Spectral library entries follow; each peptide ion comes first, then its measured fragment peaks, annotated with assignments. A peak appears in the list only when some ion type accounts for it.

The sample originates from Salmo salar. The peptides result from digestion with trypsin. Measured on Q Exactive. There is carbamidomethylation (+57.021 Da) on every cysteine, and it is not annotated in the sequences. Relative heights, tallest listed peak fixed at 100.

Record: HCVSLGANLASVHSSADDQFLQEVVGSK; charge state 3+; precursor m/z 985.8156
- (298.097 | 100) b2
- (291.167 | 49) y3
- (390.235 | 45) y4
- (1609.778 | 36) y15
- (839.388 | 32) b8
- (379.155 | 31) b3-18
- (489.304 | 30) y5
- (1522.739 | 25) y14
- (975.439 | 25) b19^2
- (1048.974 | 23) b20^2
- (1023.500 | 23) b10
- (1209.607 | 13) b12
- (725.345 | 13) b7
- (1105.522 | 12) b21^2
- (873.909 | 12) y16^2
- (476.737 | 12) b9^2
- (242.149 | 12) internal-LQ
- (1746.839 | 12) y16
- (1249.646 | 12) y11
- (1364.675 | 11) y12
- (1191.596 | 11) b12-18
- (1435.717 | 11) y13
- (597.278 | 10) b5
- (1274.587 | 10) b24-18^2
- (952.467 | 9) b9
- (397.163 | 9) b3
- (466.186 | 9) b4-18
- (618.342 | 9) y6
- (484.191 | 8) b4
Conf.: 99%

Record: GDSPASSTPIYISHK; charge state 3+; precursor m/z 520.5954
- (647.350 | 100) y5
- (857.487 | 70) y7
- (371.202 | 62) y3
- (484.287 | 34) y4
- (429.247 | 30) y7^2
- (225.098 | 29) internal-SH
- (173.056 | 28) b2
- (284.171 | 27) y2
- (256.129 | 22) internal-SPA
- (169.097 | 21) internal-PA
- (760.434 | 19) y6
- (266.161 | 17) y2-18
- (444.208 | 17) internal-PASST
- (1132.591 | 13) y10
- (353.191 | 13) y3-18
- (374.207 | 13) internal-PIY
- (685.275 | 8) b8-18
- (629.339 | 8) y5-18
- (324.179 | 8) y5^2
- (501.245 | 7) internal-YISH
- (1045.566 | 7) y9
- (711.381 | 7) internal-PIYISH
- (1203.633 | 7) y11
- (958.531 | 6) y8
- (541.263 | 3) internal-PASSTP
Conf.: 98%

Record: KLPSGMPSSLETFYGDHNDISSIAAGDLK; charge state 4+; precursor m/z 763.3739
- (574.319 | 100) y6
- (260.197 | 59) y2
- (861.468 | 58) y9
- (503.282 | 54) y5
- (373.154 | 42) internal-PSGM
- (614.333 | 41) b6
- (432.245 | 34) y4
- (885.454 | 31) b9
- (838.400 | 27) y16^2
- (867.435 | 23) b9-18
- (774.436 | 23) y8
- (242.113 | 22) internal-PSG
- (962.457 | 22) y18^2
- (687.405 | 22) y7
- (998.532 | 17) b10
- (173.128 | 15) internal-SL-28
- (315.129 | 15) internal-AAGD
- (911.928 | 15) y17^2
- (597.305 | 14) b6-17
- (1127.579 | 13) b11
- (1203.626 | 13) y12
- (1089.580 | 12) y11
- (974.547 | 12) y10
- (670.844 | 11) y13^2
- (586.338 | 11) a6
- (185.092 | 10) internal-PS
- (1173.540 | 10) b22-18^2
- (1026.983 | 10) y19^2
- (1018.475 | 9) y19-17^2
- (201.123 | 9) internal-SL
- (514.253 | 8) internal-PSSLE
- (157.097 | 7) internal-PS-28
- (367.136 | 7) internal-DHN
- (224.103 | 7) internal-PSG-18
- (490.765 | 6) b10-18^2
- (748.360 | 6) y15-17^2
- (1340.667 | 6) y13
- (359.191 | 6) internal-SSIA
Conf.: 99%